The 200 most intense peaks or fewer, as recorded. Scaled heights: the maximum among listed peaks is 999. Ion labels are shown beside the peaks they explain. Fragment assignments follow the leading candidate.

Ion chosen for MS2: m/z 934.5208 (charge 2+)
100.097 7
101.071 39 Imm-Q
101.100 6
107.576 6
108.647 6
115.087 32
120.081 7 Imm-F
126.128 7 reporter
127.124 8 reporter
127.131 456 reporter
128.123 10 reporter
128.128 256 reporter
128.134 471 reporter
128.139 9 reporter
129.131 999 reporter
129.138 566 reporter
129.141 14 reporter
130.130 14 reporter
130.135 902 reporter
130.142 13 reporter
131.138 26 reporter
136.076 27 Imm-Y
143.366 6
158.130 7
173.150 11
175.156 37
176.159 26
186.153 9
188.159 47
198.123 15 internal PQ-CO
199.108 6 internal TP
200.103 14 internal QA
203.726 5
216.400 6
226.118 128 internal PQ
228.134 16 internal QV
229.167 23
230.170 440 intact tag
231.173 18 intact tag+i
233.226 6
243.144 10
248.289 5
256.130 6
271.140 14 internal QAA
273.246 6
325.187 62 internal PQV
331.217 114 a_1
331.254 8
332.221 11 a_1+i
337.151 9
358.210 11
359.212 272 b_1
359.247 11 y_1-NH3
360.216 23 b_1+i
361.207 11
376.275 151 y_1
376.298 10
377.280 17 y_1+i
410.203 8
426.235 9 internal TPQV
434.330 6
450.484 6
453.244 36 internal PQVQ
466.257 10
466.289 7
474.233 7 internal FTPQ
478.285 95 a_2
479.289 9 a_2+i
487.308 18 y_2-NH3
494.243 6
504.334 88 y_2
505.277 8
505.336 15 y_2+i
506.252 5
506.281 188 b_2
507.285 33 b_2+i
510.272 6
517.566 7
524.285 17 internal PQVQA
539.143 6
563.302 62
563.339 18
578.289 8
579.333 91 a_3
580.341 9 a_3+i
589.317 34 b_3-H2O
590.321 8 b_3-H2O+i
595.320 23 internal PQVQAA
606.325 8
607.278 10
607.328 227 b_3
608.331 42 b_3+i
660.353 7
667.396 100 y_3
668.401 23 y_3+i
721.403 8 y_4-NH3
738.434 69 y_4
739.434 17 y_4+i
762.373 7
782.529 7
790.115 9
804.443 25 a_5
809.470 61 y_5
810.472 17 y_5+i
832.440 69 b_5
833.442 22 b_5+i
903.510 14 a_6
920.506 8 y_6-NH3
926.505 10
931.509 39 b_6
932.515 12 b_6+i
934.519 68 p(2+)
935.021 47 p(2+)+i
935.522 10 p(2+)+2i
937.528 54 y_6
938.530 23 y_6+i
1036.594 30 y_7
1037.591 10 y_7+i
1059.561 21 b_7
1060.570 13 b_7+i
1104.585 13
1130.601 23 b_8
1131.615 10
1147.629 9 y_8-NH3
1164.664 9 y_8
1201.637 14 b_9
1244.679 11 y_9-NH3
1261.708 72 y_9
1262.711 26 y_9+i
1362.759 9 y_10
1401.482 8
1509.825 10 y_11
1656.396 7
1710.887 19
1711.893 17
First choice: [+229.1629]-EFTPQVQAAYQK[+229.1629] (prob. 0.99)
Matched intensity: 92% | Cleavages seen: 11 of 11 | Neutral mass: 1867.027 Da | Order not shown by the fragments: none

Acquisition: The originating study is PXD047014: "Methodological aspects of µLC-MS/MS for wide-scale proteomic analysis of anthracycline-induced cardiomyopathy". The sample was sourced from Oryctolagus cuniculus. Digestion enzyme: trypsin. Instrument = Q Exactive; fragmentation = HCD.